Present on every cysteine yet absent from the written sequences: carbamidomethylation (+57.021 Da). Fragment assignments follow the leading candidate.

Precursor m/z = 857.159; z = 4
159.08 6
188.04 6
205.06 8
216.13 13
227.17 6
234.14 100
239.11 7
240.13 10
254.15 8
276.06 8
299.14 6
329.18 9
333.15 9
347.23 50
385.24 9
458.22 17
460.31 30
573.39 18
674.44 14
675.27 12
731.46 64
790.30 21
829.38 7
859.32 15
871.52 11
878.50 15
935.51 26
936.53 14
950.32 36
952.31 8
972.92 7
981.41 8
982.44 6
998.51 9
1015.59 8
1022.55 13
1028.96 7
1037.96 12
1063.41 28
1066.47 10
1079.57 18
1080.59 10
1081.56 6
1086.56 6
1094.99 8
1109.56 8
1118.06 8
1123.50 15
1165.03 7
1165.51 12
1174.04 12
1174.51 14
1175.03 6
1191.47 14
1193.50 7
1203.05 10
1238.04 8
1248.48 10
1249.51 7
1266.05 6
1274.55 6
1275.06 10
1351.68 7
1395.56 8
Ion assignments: 234.14 y2 +SK, 347.23 y3 +I, 460.31 y4 +L, 573.39 y5 +L, 674.44 y6 +T, 731.46 y7 +G, 878.50 y8 +M(ox), 935.51 y9 +G, 1022.55 y10 +S, 1079.57 y11 +G, 1351.68 y15, 1118.06 y23(2+), 329.18 b3 +KEA, 458.22 b4 +E, 675.27 b6 +GC, 790.30 b7 +D, 950.32 b8 +C, 1063.41 b9 +L, 1191.47 b10 +Q, 1248.48 b11 +G, 1395.56 b12 +F, 981.41 b17(2+), 1037.96 b18(2+) +L, 1066.47 b19(2+) +G, 1094.99 b20(2+) +G, 1123.50 b21(2+) +G, 1274.55 b25(2+), 216.13 y2-H2O, 871.52 y9-CH4SO, 1109.56 y23-NH3(2+), 240.13 b2-H2O, 972.92 b17-NH3(2+), 1028.96 b18-H2O(2+), 1165.51 b22-NH3(2+), 1266.05 b25-NH3(2+), 159.08 int. GT, 205.06 int. GM(ox), 227.17 int. LL, 239.11 int. TH, 276.06 int. CD, 333.15 int. QGF, 385.24 int. GTLL, 1275.06 b25(2+) M+1
Call: KEAEGCDCLQGFQLTHSLGGGTGSGM(ox)GTLLISK
ID confidence: confident, 99%
Theoretical neutral mass: 3424.6061 Da | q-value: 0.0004 | Neutral mass: 3424.607 Da | Order taken from the database: K1-A3, G5-C6, Q13-S17, S32-K33

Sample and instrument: Digestion was done with trypsin. The experiment used Q Exactive as its mass spectrometer.